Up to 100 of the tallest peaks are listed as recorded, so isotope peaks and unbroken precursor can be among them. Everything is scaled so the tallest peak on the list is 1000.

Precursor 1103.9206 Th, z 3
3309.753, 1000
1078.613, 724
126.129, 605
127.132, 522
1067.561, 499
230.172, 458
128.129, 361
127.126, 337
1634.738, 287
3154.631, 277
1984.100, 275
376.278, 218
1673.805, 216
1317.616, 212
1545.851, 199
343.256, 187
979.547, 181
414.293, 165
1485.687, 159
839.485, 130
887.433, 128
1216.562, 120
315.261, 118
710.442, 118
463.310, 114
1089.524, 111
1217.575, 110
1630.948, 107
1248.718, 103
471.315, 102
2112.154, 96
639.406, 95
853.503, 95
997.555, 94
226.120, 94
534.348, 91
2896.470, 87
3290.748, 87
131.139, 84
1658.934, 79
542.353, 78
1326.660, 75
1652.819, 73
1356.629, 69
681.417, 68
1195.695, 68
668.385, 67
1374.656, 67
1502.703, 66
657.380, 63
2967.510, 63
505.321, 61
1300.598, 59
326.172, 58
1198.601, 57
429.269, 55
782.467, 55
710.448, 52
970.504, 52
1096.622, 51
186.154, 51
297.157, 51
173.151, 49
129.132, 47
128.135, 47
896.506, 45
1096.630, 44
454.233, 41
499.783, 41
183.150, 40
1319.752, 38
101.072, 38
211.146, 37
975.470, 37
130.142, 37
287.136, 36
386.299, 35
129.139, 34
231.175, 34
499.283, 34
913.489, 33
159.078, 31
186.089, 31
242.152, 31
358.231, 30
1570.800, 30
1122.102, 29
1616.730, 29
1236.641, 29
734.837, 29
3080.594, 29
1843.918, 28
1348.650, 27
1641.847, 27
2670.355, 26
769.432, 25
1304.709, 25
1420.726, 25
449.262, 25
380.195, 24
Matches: unidentified
Precursor neutral mass: 3308.740 Da

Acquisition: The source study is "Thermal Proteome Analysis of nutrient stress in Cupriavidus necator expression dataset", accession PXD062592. Sampled organism(s): Cupriavidus necator H16. The sample: strain: H16; material: cells. Protease for the digest: trypsin. Recorded on Q Exactive. Fragments with a clear isotope pattern were recalculated as singly charged ions.